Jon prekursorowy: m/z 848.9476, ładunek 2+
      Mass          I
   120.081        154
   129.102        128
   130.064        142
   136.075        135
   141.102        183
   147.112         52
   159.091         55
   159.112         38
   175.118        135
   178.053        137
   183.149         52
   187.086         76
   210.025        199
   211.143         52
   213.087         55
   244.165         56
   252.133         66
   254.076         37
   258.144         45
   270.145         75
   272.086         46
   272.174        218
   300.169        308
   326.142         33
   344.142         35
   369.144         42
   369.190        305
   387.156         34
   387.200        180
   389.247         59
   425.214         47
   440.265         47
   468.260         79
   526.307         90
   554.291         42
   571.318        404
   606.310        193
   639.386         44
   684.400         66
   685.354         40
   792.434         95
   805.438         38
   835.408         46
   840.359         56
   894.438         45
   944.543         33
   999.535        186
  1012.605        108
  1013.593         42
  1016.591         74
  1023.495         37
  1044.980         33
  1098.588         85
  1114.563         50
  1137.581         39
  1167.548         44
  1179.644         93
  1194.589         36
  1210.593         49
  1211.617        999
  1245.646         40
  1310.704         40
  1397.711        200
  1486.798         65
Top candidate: LWSVPDC(cam)SLLHTLR (prob. 0.99)
Formula: C76H121N21O21S; Precursor error: +2.3 ppm; Intensity explained: 48%; Backbone bonds with an ion: 9 of 13; Protein: U4/U6 small nuclear ribonucleoprotein Prp4 (Prpf4, Q9DAW6); Position in protein: 256-269; Taxon: Mus musculus
Explained peaks:
- imm. W, 159.091
- y1, 175.118
- PD internal, 213.087
- a2, 272.174
- b2, 300.169
- b3-H2O, 369.190
- b3, 387.200
- y3, 389.247
- b4-H2O, 468.260
- y4, 526.307
- y10(2+), 606.310
- y5, 639.386
- b7-H2O, 840.359
- y8, 999.535
- y9, 1114.563
- y10-NH3, 1194.589
- y10, 1211.617
- y12, 1397.711

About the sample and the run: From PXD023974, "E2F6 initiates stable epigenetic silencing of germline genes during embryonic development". Origin (species): Mus musculus. Recorded for this sample: strain: E14TG2a embryonic stem cells; material: nuclear extract; genotype: control (no tagged E2F6); treatment: anti-HA immunoprecipitation. Acquired on Q Exactive Plus.